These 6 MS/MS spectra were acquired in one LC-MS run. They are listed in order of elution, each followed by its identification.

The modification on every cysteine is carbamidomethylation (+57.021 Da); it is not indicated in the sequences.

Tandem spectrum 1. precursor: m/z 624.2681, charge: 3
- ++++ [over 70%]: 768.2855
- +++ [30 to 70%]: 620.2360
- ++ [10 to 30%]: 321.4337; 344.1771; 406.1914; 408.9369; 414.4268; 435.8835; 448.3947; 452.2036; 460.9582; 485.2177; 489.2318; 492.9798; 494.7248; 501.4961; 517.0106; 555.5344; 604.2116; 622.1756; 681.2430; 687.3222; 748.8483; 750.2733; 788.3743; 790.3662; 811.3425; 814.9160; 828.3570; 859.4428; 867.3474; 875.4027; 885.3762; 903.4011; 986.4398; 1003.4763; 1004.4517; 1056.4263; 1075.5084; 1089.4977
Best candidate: TDCSRPVSTVSDSCDGK
How sure: highly likely, 90%
Monoisotopic mass: 1869.7833 Da | Precursor error: -0.4 ppm
Labelled peaks:
m/z 681.2430: y6
m/z 768.2855: y7
m/z 867.3474: y8
m/z 885.3762: y16^2
m/z 620.2360: b5
m/z 903.4011: b8
m/z 452.2036: b8^2
m/z 1004.4517: b9
m/z 750.2733: y7-H2O
m/z 986.4398: b9-H2O
m/z 875.4027: a8

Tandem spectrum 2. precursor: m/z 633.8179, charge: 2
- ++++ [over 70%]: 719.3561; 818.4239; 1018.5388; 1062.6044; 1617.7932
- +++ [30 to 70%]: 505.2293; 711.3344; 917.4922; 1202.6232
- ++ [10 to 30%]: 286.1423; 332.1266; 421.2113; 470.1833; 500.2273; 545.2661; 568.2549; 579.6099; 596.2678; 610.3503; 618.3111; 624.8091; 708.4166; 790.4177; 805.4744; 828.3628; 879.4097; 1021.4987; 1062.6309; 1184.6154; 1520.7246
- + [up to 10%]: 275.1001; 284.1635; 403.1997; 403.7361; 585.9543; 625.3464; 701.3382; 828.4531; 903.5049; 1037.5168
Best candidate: TM(ox)TVVTLENDK
How sure: almost certain, 99%
Monoisotopic mass: 1265.6173 Da | Precursor error: +3.1 ppm
Labelled peaks:
m/z 505.2293: y4
m/z 618.3111: y5
m/z 719.3561: y6
m/z 818.4239: y7
m/z 917.4922: y8
m/z 1018.5388: y9
m/z 332.1266: b3-H2O
m/z 624.8091: precursor-H2O^2

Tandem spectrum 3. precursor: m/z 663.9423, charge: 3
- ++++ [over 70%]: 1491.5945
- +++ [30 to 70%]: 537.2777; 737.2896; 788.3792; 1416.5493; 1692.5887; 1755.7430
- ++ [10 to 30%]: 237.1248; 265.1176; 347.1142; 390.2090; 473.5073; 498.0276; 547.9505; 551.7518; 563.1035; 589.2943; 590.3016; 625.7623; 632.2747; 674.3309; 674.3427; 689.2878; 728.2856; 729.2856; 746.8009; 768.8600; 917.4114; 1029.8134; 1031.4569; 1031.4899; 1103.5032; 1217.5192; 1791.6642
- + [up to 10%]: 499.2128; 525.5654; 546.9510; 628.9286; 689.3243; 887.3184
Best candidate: SFTYGGCDANENHFNTR
How sure: almost certain, 99%
Monoisotopic mass: 1988.8071 Da | Precursor error: -1.0 ppm
Labelled peaks:
m/z 390.2090: y3
m/z 537.2777: y4
m/z 674.3427: y5
m/z 788.3792: y6
m/z 917.4114: y7
m/z 1031.4569: y8
m/z 551.7518: y9^2
m/z 1217.5192: y10
m/z 689.2878: y11^2
m/z 1491.5945: y13
m/z 1755.7430: y15
m/z 499.2128: b4
m/z 1416.5493: y12-H2O
m/z 737.2896: y13-H2O^2
m/z 237.1248: TY-CO internal
m/z 265.1176: TY internal

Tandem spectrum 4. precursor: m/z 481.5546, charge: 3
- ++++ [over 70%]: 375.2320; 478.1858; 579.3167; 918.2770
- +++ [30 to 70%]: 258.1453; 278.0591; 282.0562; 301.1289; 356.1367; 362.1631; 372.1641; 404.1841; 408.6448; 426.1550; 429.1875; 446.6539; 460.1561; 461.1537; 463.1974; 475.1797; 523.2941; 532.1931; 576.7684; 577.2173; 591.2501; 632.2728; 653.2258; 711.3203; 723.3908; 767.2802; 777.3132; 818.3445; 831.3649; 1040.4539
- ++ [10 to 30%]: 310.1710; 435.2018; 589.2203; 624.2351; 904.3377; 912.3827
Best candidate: GAYHCQFGFVEK
How sure: highly likely, 90%
Monoisotopic mass: 1441.6449 Da | Precursor error: -2.0 ppm
Labelled peaks:
m/z 579.3167: y5
m/z 429.1875: b4
m/z 589.2203: b5
m/z 258.1453: y2-H2O
m/z 904.3377: b8-NH3

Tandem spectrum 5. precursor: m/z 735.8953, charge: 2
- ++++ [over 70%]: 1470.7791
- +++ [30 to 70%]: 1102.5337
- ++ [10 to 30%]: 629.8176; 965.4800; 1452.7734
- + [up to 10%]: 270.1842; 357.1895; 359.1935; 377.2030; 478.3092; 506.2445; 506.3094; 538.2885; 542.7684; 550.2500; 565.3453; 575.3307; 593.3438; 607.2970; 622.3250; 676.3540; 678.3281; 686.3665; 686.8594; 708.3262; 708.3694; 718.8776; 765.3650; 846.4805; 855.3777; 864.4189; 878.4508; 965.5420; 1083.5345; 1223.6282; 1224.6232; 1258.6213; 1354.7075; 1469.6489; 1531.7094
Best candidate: KFAVFLSDVSETK
How sure: highly likely, 90%
Monoisotopic mass: 1469.7766 Da | Precursor error: -0.4 ppm
Labelled peaks:
m/z 377.2030: y3
m/z 678.3281: y6
m/z 765.3650: y7
m/z 878.4508: y8
m/z 593.3438: b5
m/z 1223.6282: b11
m/z 359.1935: y3-H2O
m/z 575.3307: b5-H2O
m/z 565.3453: a5
m/z 1470.7791: precursor
m/z 1224.6232: b11 13C

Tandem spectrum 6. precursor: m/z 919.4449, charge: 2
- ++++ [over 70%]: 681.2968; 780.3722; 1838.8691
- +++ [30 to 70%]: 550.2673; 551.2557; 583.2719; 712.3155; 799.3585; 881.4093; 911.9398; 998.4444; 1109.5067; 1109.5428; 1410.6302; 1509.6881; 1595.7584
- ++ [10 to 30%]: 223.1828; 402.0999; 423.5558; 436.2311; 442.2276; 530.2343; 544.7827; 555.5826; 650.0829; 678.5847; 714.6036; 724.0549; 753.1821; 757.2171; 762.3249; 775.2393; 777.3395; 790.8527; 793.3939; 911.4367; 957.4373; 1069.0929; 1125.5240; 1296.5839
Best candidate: ELSVNGELDTVMNGGFR
How sure: highly likely, 90%
Monoisotopic mass: 1836.8676 Da | Precursor error: +4.2 ppm
Labelled peaks:
m/z 436.2311: y4
m/z 550.2673: y5
m/z 780.3722: y7
m/z 1109.5428: y10
m/z 1595.7584: y15
m/z 957.4373: b9
m/z 583.2719: b6-NH3
m/z 712.3155: b7-NH3

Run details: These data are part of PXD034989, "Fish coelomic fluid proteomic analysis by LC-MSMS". The digesting enzyme was trypsin. These spectra were measured on timsTOF Pro.